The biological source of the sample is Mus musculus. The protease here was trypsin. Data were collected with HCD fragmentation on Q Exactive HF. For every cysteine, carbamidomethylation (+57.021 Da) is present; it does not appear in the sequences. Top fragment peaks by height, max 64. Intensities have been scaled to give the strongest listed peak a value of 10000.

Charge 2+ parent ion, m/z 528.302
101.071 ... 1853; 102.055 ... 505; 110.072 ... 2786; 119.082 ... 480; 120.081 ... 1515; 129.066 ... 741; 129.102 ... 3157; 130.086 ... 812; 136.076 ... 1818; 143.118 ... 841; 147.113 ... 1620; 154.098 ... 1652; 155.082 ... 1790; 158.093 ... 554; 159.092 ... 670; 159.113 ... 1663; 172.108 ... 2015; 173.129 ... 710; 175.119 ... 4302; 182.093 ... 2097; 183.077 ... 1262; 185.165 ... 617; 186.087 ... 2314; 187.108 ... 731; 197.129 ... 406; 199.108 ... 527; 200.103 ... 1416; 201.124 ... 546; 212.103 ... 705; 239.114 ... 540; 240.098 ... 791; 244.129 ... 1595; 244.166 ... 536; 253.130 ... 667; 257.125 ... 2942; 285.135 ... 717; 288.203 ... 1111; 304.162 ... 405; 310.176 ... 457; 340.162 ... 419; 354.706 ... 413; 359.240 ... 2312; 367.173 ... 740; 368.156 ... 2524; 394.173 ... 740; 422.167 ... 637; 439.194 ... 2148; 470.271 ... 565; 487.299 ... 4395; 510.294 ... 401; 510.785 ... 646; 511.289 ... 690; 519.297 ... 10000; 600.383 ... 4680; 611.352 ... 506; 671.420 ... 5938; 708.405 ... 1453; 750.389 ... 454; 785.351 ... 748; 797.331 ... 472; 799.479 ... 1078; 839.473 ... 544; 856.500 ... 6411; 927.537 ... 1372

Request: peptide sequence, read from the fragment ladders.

With m/z 528.302 and charge 2+, the precursor has a neutral mass of 1054.589 Da.

y-ion ladder, read starting at the C-terminus, from H2O plus a proton (19.018):
y1 175.119: +156.101 = R
y2 288.203: +113.084 = L/I
y3 359.240: +71.037 = A
y4 487.299: +128.059 = Q
y5 600.383: +113.084 = L/I
y6 671.420: +71.037 = A
y7 799.479: +128.059 = Q
y8 856.500: +57.021 = G
y9 927.537: +71.037 = A
Last y ion to MH+: 128.06 = Q

b series read N-terminus first; origin at a proton (1.007):
b2 200.103: +199.096 = a gap that could be A + Q
b3 257.125: +57.022 = G

Match: QAGQALQALR, calculated mass 1054.588 Da. These steps cannot tell L from I.

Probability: 99%
Peaks accounted for: 101.071 = a1, 129.066 = int. AG, 158.093 = y1-NH3, 172.108 = a2, 175.119 = y1, 182.093 = b2-H2O, 183.077 = b2-NH3, 186.087 = int. GQ, 200.103 = b2, 239.114 = b3-H2O, 240.098 = b3-NH3, 257.125 = b3, 288.203 = y2, 359.240 = y3, 367.173 = b4-H2O, 368.156 = b4-NH3, 439.194 = b5-NH3, 470.271 = y4-NH3, 487.299 = y4, 519.297 = prec-H2O^2+, 600.383 = y5, 671.420 = y6, 750.389 = b8-H2O, 799.479 = y7, 839.473 = y8-NH3, 856.500 = y8, 927.537 = y9